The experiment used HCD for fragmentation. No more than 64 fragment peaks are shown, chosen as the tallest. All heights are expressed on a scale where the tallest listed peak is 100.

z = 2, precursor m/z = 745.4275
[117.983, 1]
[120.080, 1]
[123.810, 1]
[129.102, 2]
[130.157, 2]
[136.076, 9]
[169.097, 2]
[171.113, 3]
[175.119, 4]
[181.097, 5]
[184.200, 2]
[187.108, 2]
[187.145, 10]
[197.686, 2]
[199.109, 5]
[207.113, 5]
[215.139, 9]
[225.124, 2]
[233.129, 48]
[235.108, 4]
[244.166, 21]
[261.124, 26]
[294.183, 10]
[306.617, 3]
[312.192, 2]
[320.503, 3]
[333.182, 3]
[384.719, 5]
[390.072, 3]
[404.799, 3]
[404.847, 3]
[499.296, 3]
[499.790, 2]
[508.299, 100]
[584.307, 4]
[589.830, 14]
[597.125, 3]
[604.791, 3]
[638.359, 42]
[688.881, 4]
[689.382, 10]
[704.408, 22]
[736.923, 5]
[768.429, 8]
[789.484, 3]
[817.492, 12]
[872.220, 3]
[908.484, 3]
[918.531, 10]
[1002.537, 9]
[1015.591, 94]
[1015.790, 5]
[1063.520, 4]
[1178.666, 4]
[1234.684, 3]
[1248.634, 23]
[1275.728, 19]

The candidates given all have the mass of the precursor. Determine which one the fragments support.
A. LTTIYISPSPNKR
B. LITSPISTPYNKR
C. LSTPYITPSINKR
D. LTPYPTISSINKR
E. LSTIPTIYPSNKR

Answer: D
Matched b and y ion counts: 5 for A, 2 for B, 2 for C, 12 for D and 2 for E.

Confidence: probable, 90%
Ions assigned:
- 136.076: imm. Y
- 171.113: TP-CO internal
- 175.119: y1
- 181.097: TP-H2O internal
- 187.145: a2
- 199.109: TP internal
- 215.139: b2
- 233.129: PY-CO internal
- 261.124: PY internal
- 294.183: b3-H2O
- 312.192: b3
- 499.296: y9-H2O++
- 499.790: y9-NH3++
- 508.299: y9++
- 589.830: y10++
- 638.359: y11++
- 688.881: y12++
- 704.408: y6
- 768.429: b7-H2O
- 817.492: y7
- 918.531: y8
- 1015.591: y9
- 1178.666: y10